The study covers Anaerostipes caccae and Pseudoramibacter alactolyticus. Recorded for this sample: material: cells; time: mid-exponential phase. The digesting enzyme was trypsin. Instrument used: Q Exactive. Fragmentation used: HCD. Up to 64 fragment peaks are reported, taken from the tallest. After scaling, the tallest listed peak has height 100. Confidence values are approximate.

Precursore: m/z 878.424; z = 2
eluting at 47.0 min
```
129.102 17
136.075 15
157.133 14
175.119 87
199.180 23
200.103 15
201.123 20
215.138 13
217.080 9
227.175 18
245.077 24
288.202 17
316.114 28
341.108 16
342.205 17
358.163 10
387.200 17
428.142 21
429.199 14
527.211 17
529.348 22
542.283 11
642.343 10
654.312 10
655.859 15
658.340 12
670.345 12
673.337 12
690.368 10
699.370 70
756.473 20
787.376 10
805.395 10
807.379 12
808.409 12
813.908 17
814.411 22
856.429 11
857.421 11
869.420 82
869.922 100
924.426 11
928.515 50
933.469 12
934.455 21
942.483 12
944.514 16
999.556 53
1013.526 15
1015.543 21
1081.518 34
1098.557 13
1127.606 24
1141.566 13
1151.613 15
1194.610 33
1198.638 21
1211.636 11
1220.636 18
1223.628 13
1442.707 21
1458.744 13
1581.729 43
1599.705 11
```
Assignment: ENDSVIFFNFRPDR (very high)
Modified residues: none
Molecular formula: C79H114N22O24
Calculated monoisotopic mass: 1754.8376 Da
Matched intensity: 48%
Cleavages seen: 8 of 13
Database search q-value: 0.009
From protein: 2,3-bisphosphoglycerate-independent phosphoglycerate mutase (gpmI, B0MGC9)
Position in protein: 257-270
Organism: Anaerostipes caccae
Neutral mass: 1754.833 Da
Fragment assignments:
- y1, 175.12
- b3-18, 341.11
- y3, 387.20
- b4-18, 428.14
- b5-18, 527.21
- y10^2+, 655.86
- y5-17, 673.34
- y5, 690.37
- y11^2+, 699.37
- b7-18, 787.38
- y13-17^2+, 805.40
- y13^2+, 813.91
- y13^2+ iso1, 814.41
- precursor-18^2+, 869.42
- precursor-17^2+, 869.92
- y7-18, 933.47
- y7-17, 934.46
- y8-17, 1081.52
- y8, 1098.56
- y9-17, 1194.61
- y9, 1211.64
- b13, 1581.73